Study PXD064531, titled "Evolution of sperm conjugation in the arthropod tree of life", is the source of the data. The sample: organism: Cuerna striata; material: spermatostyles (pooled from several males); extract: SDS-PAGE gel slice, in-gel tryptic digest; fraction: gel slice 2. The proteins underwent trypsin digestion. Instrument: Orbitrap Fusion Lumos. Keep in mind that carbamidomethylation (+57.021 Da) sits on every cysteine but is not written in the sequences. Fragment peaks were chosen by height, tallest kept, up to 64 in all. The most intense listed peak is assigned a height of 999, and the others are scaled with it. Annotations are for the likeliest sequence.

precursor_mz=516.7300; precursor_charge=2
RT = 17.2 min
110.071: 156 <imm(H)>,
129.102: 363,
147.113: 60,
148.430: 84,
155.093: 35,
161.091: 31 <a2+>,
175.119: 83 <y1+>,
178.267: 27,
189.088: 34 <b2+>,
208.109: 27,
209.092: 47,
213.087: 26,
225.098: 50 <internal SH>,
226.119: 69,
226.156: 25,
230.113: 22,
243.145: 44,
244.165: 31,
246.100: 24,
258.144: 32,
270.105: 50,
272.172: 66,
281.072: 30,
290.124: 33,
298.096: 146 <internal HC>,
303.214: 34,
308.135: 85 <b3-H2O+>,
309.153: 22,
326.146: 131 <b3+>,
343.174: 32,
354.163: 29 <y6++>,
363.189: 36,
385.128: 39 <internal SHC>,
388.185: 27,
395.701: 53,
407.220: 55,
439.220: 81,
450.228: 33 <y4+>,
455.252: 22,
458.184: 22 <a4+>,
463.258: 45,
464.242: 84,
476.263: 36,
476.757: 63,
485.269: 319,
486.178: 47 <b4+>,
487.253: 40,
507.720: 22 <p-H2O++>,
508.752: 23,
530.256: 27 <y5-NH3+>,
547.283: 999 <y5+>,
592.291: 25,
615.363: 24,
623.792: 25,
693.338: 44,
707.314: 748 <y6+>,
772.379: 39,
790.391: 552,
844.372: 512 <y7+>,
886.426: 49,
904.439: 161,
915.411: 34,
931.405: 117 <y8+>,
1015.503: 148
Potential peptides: {"TSHCPSTSR": 0.99}
Chemical formula: C39H65N15O16S | Matched intensity: 51% | Cleavages seen: 6 of 8 | Source protein: Uncharacterized protein (g.13461, A0A1B6FSX0) | Location: 213-221 | Measured neutral mass: 1031.445 Da | Order not shown by the fragments: S6-S8
Probable co-eluting peptide: KNPTQTSEK, charge 2, m/z 516.77; its peaks: y1+ 147.113, b2+ 243.145, y3+ 363.189, y5+ 592.291, y6+ 693.338, y7+ 790.391, b8+ 886.426, y8+ 904.439